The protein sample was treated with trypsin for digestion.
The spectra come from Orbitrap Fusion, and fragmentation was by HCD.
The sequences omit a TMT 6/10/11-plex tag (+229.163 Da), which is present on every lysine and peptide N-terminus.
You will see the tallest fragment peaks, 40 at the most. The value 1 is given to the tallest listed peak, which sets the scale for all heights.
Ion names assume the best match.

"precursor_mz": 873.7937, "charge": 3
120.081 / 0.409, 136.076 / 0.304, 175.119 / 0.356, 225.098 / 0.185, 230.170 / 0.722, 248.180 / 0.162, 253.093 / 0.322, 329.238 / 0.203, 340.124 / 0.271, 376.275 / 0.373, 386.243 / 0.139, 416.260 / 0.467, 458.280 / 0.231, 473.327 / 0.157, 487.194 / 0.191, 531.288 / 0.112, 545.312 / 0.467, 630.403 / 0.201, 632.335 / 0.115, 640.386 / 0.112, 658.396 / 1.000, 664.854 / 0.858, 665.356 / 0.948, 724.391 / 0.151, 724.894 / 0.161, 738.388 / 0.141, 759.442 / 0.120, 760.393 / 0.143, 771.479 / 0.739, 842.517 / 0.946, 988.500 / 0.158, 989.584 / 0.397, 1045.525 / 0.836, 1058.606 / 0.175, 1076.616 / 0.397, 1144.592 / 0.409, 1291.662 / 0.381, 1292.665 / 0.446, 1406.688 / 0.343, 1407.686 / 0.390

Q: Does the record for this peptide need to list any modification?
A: Modifications to report: none.

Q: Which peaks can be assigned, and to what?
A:
ion	m/z
y1	175.119
y3	416.260
y4	531.288
y5	632.335
y6	760.393
y8	988.500
y9	1045.525
y10	1144.592
y11	1291.662
y12	1406.688
b1	329.238
b2	458.280
b3	545.312
b4	658.396
b5	771.479
b6	842.517
b7	989.584
b8	1076.616
b10++	664.854
b11++	738.388
b4-H2O	640.386
b8-H2O	1058.606
a4	630.403
SH internal	225.098
HD internal	253.093
SHD internal	340.124
FSHD internal	487.194
imm F	120.081
tag ion	230.170
b10++ M+1	665.356
y11 M+1	1292.665
y12 M+1	1407.686

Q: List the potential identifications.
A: {"VESIIAFSHDFVGDLQTDQLR": "99%"}

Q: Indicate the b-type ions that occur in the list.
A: b1, b2, b3, b4, b5, b6, b7, b8, b10 and b11.

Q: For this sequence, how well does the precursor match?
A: The calculated m/z comes out at 873.7921, for an error of +1.9 ppm.

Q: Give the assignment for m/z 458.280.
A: The signal at m/z 458.280 corresponds to b2, namely the first 2 residues (VE), charge 1+.

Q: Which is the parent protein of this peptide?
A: Ryanodine receptor (RyR, Q24498), residues 2017 to 2037.